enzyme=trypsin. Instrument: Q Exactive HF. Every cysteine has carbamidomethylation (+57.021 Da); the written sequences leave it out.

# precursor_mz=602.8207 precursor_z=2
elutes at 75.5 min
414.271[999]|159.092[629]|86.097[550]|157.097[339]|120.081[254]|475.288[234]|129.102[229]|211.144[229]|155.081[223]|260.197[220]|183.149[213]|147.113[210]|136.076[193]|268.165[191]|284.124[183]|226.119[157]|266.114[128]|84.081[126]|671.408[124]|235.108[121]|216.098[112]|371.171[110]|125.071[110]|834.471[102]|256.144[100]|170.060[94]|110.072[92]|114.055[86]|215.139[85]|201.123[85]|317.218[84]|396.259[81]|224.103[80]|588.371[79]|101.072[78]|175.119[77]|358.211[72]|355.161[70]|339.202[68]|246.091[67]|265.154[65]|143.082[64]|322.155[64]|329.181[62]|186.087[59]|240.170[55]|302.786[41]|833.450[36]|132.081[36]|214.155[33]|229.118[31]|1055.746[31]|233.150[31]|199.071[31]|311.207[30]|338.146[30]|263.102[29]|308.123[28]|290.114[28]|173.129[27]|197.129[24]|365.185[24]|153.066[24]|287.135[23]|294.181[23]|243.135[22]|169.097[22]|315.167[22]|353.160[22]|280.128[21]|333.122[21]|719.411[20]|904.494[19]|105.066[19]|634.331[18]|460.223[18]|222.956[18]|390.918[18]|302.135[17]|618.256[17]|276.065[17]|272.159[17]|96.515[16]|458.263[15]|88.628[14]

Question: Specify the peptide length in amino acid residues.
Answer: Number of residues: 11.

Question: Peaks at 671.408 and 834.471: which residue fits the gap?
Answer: The gap comes to 163.063. The residue that fits is tyrosine (Y), residue mass 163.063.

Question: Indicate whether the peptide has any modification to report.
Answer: None.

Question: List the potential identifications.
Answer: SPWYGSIPGLK (confidence 99%)

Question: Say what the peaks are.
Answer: 414.271 = y4; 159.092 = immonium W; 86.097 = immonium L/I; 157.097 = a2; 129.102 = y1-H2O; 211.144 = int IP; 155.081 = int PG; 260.197 = y2; 183.149 = int IP-CO; 147.113 = y1; 136.076 = immonium Y; 268.165 = int IPG; 84.081 = immonium K-NH3; 671.408 = y7; 371.171 = b3; 834.471 = y8; 201.123 = int SI; 317.218 = y3; 396.259 = y4-H2O; 308.123 = int YGS; 290.114 = int YGS-H2O; 173.129 = int SI-CO; 353.160 = b3-H2O

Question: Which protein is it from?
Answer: Pyruvate dehydrogenase E1 component subunit beta, mitochondrial (PDB1, P32473), residues 169 to 179.